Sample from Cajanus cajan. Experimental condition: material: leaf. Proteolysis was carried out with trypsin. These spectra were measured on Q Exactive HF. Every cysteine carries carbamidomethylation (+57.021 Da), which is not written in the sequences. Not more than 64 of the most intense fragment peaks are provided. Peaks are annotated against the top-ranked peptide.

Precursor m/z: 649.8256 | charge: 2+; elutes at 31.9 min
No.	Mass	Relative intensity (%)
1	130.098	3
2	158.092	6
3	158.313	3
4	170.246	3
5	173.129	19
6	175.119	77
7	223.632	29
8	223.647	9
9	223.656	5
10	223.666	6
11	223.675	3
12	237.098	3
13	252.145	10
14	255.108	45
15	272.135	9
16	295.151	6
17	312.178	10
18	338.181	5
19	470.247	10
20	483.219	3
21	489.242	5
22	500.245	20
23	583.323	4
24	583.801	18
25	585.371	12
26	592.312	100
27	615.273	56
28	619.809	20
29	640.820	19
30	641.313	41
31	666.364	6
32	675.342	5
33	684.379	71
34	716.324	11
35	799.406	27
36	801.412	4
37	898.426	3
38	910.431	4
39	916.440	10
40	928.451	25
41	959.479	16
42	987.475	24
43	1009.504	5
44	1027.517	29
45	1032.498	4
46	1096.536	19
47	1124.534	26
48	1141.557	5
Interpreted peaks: 158.092 is y1-NH3+; 175.119 is y1+; 255.108 is b2-NH3+; 272.135 is b2+; 295.151 is y2-NH3+; 312.178 is y2+; 470.247 is y4+; 483.219 is b4-NH3+; 500.245 is b4+; 583.801 is y10-NH3++; 592.312 is y10++; 615.273 is b5+; 640.820 is prec-H2O++; 641.313 is prec-NH3++; 666.364 is y6-H2O+; 684.379 is y6+; 716.324 is b6+; 799.406 is y7+; 898.426 is b8-H2O+; 910.431 is y8-H2O+; 916.440 is b8+; 928.451 is y8+; 959.479 is a9+; 987.475 is b9+; 1009.504 is y9-H2O+; 1027.517 is y9+; 1096.536 is a10+; 1124.534 is b10+
Rank 1: DRVEDTLSAHR
Certainty: 99%
Runners-up: n/a
Chemical formula: C52H87N19O20
Theoretical neutral mass: 1297.6375 Da
Mass error: -0.6 ppm
Intensity explained: 82%
Neutral mass: 1297.637 Da